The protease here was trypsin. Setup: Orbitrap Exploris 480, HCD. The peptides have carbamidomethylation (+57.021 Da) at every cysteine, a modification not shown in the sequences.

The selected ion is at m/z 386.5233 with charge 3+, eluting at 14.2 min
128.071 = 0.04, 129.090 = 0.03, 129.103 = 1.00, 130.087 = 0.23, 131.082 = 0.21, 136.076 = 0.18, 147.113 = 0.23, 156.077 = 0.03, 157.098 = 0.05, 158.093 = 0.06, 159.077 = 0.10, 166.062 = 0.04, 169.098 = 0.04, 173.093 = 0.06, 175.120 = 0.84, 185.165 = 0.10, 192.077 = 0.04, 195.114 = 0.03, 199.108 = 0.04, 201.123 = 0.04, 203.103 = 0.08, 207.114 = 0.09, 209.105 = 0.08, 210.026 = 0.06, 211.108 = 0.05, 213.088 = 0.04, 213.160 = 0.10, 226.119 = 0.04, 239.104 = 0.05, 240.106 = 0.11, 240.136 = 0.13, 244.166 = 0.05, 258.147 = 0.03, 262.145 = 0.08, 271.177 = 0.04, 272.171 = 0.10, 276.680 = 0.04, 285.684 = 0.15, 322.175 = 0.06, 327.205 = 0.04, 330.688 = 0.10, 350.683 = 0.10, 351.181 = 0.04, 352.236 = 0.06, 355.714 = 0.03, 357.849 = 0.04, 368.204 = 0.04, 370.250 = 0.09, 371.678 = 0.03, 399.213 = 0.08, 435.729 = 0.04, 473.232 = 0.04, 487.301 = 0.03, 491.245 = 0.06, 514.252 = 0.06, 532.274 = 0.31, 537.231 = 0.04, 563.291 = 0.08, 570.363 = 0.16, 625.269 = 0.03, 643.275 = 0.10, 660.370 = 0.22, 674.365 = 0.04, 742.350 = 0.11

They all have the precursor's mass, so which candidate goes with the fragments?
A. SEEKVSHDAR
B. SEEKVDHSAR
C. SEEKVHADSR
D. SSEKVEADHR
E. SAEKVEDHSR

E, SAEKVEDHSR.

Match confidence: firm, 99%
Peak labels: 175.120 = y1 | 131.082 = a2 | 742.350 = y6 | 159.077 = b2 | 643.275 = y5 | 399.213 = y3 | 158.093 = y1-17 | 491.245 = y8-18^2 | 435.729 = y7^2 | 258.147 = b5^2 | 625.269 = y5-18 | 371.678 = y6^2